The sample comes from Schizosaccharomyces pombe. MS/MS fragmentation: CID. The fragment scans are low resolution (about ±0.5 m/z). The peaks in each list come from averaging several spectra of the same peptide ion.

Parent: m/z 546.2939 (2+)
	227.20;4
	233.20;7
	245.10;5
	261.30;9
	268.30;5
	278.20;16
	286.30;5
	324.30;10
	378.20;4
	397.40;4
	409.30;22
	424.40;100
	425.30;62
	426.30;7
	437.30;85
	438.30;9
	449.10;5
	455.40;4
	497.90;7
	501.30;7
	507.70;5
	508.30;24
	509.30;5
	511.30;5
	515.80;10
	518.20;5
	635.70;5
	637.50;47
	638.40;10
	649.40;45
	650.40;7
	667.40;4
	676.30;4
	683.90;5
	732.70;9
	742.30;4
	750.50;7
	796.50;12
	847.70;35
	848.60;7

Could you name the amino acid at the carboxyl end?
Lysine (K)

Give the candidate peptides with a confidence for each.
1. EDPIVLFMK - very high

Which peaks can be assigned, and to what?
424.40,y7(2+)
437.30,b4-H2O
425.30,y3
637.50,y5
649.40,b6-H2O
847.70,y7
278.20,y2
796.50,b7-H2O
638.40,y5 iso1
324.30,b3-H2O
438.30,b4-H2O iso1
848.60,y7 iso1
750.50,y6
426.30,y3 iso1
650.40,b6-H2O iso1
245.10,b2
667.40,b6
455.40,b4
227.20,b2-H2O

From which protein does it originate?
Monothiol glutaredoxin-5, mitochondrial (grx5, Q9HDW8), residues 35 to 43.

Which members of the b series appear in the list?
b2, b4 and b6.